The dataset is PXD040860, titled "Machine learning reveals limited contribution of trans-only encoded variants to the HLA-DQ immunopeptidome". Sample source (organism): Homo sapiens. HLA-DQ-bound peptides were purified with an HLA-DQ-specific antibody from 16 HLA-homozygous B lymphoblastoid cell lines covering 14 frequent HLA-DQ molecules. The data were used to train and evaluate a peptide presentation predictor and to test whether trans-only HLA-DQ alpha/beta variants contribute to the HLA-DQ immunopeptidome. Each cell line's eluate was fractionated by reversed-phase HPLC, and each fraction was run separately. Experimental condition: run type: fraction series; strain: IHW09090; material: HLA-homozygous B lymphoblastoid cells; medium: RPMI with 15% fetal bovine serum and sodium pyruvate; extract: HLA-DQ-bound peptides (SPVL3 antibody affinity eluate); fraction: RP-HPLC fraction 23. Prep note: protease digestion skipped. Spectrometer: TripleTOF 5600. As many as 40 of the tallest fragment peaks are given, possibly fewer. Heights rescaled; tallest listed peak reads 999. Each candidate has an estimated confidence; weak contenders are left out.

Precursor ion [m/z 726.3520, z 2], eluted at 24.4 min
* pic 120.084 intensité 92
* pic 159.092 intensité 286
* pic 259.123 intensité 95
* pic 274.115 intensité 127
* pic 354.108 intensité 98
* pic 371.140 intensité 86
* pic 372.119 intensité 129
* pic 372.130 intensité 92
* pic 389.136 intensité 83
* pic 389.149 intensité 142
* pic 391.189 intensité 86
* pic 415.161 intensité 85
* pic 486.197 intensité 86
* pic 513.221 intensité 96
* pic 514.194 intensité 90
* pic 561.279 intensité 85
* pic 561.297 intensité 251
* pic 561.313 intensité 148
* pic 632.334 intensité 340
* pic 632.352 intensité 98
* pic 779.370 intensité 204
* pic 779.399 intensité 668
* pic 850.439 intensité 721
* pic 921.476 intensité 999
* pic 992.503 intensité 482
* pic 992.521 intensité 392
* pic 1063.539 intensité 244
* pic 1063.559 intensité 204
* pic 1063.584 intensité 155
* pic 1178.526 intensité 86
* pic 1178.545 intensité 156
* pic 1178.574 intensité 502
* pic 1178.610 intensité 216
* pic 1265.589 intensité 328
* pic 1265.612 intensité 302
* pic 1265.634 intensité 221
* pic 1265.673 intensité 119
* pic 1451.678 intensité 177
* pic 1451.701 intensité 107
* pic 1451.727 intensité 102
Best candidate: WSDAAAAFAGLSRE [firm, 99%]
Monoisotopic mass: 1450.6841 Da
Precursor mass error: +3.7 ppm
Backbone bonds with an ion: 10 of 13
Source protein: L-amino-acid oxidase (IL4I1, Q96RQ9)
Protein positions: 400-413
Organism: Homo sapiens
Observed mass: 1450.689 Da
Peak labels: 391.19 (y3), 561.30 (y5), 632.33 (y6), 779.40 (y7), 850.44 (y8), 921.48 (y9), 992.52 (y10), 1063.56 (y11), 1178.57 (y12), 1265.61 (y13), 274.12 (b2), 389.15 (b3), 371.14 (b3-18), 1451.68 (prec), 159.09 (imm. W)